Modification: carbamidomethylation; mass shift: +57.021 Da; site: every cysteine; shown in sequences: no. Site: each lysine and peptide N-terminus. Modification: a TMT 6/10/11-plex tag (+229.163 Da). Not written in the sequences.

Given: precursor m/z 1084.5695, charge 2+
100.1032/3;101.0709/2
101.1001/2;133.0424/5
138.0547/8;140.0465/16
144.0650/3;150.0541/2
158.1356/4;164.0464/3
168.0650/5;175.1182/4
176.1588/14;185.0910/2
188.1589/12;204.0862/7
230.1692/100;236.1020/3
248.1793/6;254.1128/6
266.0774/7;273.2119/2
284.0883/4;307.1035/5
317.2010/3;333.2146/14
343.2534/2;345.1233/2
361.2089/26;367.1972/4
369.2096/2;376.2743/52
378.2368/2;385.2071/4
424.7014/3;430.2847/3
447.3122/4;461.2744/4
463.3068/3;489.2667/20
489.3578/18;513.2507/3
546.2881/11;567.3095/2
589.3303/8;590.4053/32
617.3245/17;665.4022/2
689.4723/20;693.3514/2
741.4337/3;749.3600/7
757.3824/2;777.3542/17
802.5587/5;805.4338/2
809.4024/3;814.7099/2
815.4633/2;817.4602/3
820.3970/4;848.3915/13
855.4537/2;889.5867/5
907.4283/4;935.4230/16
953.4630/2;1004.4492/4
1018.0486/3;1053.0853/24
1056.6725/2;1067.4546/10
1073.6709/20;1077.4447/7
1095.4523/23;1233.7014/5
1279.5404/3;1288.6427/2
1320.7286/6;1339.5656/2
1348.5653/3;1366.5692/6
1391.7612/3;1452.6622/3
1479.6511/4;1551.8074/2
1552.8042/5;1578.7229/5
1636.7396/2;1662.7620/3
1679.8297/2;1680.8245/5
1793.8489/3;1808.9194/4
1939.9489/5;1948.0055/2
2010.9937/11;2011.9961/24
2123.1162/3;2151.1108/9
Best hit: MQGACASCPSSIVTLK
Match confidence: 99%
PTMs: only the fixed ones
Chemical formula: C85[13C]8H160N22[15N]2O28S3
Explained intensity: 63%
Bond coverage: 14 of 15
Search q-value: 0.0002
Measured neutral mass: 2167.124 Da
Residues the ladder does not order: P9-S10
Peak identities:
immonium Q	101.0709
immonium C(cam)	133.0424
int(PS)	185.0910
whole tag	230.1692
a1	333.2146
int(SCP)	345.1233
b1	361.2089
y1	376.2743
int(PSSI)	385.2071
a2	461.2744
b2	489.2667
y2	489.3578
b3	546.2881
a4	589.3303
y3	590.4053
b4	617.3245
y4	689.4723
a5	749.3600
b5	777.3542
y5	802.5587
a6	820.3970
b6	848.3915
y6	889.5867
a7	907.4283
b7	935.4230
a8	1067.4546
y8	1073.6709
b8-18	1077.4447
b8	1095.4523
y9	1233.7014
b10	1279.5404
y10	1320.7286
b11-18	1348.5653
b11	1366.5692
y11	1391.7612
b12	1479.6511
y12	1551.8074
b13	1578.7229

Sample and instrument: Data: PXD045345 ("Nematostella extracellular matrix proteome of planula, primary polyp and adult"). Biological source: Nematostella vectensis. Sample details: material: decellularized mesoglea (extracellular matrix). Digestion: trypsin. Instrument = Q Exactive.